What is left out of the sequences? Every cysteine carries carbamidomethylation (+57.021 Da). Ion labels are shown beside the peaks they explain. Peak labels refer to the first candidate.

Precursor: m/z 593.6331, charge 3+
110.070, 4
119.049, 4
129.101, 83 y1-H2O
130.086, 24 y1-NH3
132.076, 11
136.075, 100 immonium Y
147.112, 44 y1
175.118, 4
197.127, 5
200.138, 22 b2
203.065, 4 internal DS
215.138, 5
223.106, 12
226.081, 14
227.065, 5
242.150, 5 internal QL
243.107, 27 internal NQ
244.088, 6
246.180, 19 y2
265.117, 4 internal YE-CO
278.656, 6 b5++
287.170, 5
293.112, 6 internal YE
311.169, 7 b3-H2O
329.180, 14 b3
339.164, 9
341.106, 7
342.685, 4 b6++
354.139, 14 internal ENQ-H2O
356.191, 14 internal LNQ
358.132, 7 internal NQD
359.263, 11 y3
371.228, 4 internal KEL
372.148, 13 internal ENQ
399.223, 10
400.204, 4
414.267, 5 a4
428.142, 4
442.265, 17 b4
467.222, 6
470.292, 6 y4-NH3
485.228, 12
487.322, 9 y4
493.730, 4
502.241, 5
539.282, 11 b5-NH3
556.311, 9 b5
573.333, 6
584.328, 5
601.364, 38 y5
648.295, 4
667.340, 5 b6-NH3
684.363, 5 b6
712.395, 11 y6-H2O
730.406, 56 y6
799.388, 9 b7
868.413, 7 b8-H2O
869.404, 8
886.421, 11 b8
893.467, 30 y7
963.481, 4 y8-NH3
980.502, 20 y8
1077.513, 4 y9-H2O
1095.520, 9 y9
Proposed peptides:
1) AKELNQDSYENQLVK [firm]
Mods: none; Formula: C76H123N21O28; Precursor mass error: -4.0 ppm; Cleavages seen: 13 of 14; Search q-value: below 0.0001; Residues whose order the peaks leave open: A1-K2

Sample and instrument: Digestion: trypsin. Which instrument and fragmentation? Orbitrap Exploris 480 and HCD.